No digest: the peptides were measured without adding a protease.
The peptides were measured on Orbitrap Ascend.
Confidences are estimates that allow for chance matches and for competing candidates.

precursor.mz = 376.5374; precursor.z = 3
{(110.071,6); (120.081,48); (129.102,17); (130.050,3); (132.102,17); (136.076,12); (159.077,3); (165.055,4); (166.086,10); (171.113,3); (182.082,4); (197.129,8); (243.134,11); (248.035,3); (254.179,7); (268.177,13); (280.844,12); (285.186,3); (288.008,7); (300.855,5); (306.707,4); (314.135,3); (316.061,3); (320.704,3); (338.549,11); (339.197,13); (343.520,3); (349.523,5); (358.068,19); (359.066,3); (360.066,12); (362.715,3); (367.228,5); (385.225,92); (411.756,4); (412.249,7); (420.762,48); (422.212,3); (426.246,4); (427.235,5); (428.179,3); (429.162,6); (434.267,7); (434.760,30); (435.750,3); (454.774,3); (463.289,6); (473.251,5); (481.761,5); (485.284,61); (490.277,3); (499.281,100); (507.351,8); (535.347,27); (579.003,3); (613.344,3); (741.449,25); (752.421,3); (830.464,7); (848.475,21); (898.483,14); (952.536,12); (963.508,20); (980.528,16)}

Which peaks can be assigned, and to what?
immonium F at 120.081, b4 at 535.347, b7 at 848.475, b4++ at 268.177, y1 at 166.086, a4 at 507.351, b7-H2O at 830.464, immonium H at 110.071, b8-NH3++ at 473.251, b8++ at 481.761, b6++ at 367.228

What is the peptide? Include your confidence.
* RKLHPTDNF - very strong, 99%

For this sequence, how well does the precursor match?
m/z (calc) = 376.5367; error = +1.8 ppm.

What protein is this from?
Phenazine biosynthesis-like domain-containing protein (PBLD, P30039), residues 51 to 59.

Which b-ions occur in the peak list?
b4, b6, b7 and b8.